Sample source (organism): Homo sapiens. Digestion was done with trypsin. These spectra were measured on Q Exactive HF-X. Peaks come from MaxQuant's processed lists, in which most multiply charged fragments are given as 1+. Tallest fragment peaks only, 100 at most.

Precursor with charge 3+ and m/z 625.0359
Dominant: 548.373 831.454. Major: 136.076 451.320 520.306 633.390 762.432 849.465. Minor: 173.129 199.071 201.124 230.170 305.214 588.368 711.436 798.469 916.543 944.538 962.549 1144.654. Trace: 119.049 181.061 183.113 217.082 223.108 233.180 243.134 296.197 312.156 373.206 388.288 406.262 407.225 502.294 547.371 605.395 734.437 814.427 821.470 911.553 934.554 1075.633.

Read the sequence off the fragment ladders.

The 3+ precursor at m/z 625.0359 corresponds to a neutral mass of 1872.086 Da.

For the y series, read from the C-terminus and start from water plus a proton (19.018):
y1 451.320: +432.302 = K(+304.21)
y2 548.373: +97.053 = P
y3 711.436: +163.063 = Y
y4 798.469: +87.033 = S
y5 911.553: +113.084 = L/I
From: last y ion; to: whole peptide (MH+); difference: 961.54 = a gap that this step does not resolve

b series, reading in from the N-terminus, initial value a proton (1.007):
b1 406.262: +405.255 = T with the terminal +304.21
b2 520.306: +114.044 = N
b3 633.390: +113.084 = L/I
b4 762.432: +129.042 = E
b5 849.465: +87.033 = S
b6 962.549: +113.084 = L/I
b7 1075.633: +113.084 = L/I

Match = [TMTpro]-TNLESILSYPK[TMTpro], mass (calc.) = 1872.085 Da. The masses do not tell L from I, so that choice is not read from the ladders.

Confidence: 99%
Fragment ions:
136.076  immonium Y
173.129  SI-28 internal
183.113  SI-18 internal
199.071  ES-18 internal
201.124  SI internal
217.082  ES internal
243.134  LE internal
305.214  intact tag
406.262  b1
451.320  y1
502.294  b2-18
520.306  b2
548.373  y2
605.395  a3
633.390  b3
711.436  y3
734.437  a4
762.432  b4
798.469  y4
821.470  a5
831.454  b5-18
849.465  b5
911.553  y5
934.554  a6
944.538  b6-18
962.549  b6
1075.633  b7
1144.654  b8-18